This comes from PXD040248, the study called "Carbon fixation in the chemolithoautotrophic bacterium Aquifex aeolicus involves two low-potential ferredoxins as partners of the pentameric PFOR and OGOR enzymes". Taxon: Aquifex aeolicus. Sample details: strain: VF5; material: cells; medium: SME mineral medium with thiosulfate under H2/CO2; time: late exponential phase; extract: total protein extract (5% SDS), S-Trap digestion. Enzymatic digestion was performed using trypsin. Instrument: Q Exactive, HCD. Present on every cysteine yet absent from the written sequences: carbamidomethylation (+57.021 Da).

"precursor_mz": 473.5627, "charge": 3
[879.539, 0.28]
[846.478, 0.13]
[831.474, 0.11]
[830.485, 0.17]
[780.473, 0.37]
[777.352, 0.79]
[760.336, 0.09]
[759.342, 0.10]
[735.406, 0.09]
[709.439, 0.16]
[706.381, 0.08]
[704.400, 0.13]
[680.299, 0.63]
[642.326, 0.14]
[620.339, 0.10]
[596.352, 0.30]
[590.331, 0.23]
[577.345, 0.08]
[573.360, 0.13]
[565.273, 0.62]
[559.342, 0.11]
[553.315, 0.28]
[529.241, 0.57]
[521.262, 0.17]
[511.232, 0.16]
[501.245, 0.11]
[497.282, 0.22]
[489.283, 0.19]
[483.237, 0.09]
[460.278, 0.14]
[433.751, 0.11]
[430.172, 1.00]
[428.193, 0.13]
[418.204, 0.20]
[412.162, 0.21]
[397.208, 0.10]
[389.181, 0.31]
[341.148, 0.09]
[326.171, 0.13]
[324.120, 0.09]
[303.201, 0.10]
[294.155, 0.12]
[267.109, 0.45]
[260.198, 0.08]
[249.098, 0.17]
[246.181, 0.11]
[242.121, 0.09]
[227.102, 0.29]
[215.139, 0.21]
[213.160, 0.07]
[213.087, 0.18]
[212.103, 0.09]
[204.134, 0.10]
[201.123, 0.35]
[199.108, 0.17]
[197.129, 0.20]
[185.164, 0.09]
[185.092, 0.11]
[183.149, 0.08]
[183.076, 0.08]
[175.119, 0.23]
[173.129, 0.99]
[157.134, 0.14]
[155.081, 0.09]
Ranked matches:
* EHYVIPDFNER (prob. 0.99)
PTMs: none; Theoretical neutral mass: 1417.6626 Da; Mass error: +2.6 ppm; Bonds covered: 8 of 10; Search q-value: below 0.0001; Organism: Aquifex aeolicus; Precursor neutral mass: 1417.666 Da; Order not shown by the fragments: E1-H2, N9-E10
Identified fragments: 175.119 [y1] | 185.092 [internal PD-CO] | 185.164 [internal VI-CO] | 213.087 [internal PD] | 213.160 [internal VI] | 249.098 [b2-H2O] | 267.109 [b2] | 326.171 [internal IPD] | 389.181 [y6++] | 412.162 [b3-H2O] | 418.204 [y3] | 430.172 [b3] | 501.245 [b8++] | 511.232 [b4-H2O] | 529.241 [b4] | 565.273 [y4] | 642.326 [b5] | 680.299 [y5] | 759.342 [y6-H2O] | 777.352 [y6]